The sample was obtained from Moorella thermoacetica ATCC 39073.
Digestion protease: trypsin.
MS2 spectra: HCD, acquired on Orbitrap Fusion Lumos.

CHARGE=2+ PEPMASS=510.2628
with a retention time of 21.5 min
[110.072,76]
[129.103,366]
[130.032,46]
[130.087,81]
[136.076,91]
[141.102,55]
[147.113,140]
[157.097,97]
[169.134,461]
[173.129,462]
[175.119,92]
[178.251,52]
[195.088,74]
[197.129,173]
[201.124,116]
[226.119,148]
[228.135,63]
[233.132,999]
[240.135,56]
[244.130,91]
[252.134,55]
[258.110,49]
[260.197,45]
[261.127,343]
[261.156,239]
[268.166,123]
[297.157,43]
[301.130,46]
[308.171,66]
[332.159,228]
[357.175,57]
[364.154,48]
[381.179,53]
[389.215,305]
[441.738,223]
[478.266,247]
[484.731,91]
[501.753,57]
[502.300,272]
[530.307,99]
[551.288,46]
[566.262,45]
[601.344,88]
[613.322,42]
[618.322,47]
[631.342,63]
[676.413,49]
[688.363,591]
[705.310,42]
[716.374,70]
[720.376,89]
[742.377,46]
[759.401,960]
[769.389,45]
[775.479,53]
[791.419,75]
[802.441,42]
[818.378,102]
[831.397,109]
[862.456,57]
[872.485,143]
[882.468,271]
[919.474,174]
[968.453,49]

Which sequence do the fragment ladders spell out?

A neutral mass of 1018.511 Da follows from the precursor at m/z 510.2628 with charge 2+.

y series, C-terminal residue first, counted from water plus a proton (19.018):
y1 147.113: +128.095 = K
y2 261.156: +114.043 = N
y(n) 389.215: +128.059 = possibly Q, or A + G (order not shown)
y(n) 502.300: +113.085 = L/I
y(n) 631.342: +129.042 = E
y(n) 688.363: +57.021 = G
y(n) 759.401: +71.038 = A
y(n) 872.485: +113.084 = L/I
Last y -> MH+ (whole peptide): 147.03 = M(+15.99)

What the steps support is M[+15.9949]LAGEL(128.059 Da)NK; they leave the rest open. L is written for L/I.

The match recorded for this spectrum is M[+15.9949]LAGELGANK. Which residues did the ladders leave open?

- GA: calculated 128.059, observed 128.059
Calculated mass 1018.512 Da; observed 1018.511 Da.

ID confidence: very high
Ion assignments: [(129.10, "y1-H2O"), (130.09, "y1-NH3"), (147.11, "y1"), (197.13, "b2-CH4SO"), (233.13, "a2"), (244.13, "y2-NH3"), (258.11, "internal AGE"), (261.13, "b2"), (261.16, "y2"), (268.17, "b3-CH4SO"), (357.18, "internal GELG"), (389.22, "y4"), (478.27, "precursor-CH4SO++"), (501.75, "precursor-NH3++"), (502.30, "y5"), (631.34, "y6"), (688.36, "y7"), (742.38, "y8-NH3"), (759.40, "y8"), (872.49, "y9")]
Further peaks fit a co-eluting peptide: VGAATETELK/2 at m/z 509.77, with b2 157.10, b3 228.14, y2 260.20, y6 720.38, y7 791.42, y8 862.46, y9 919.47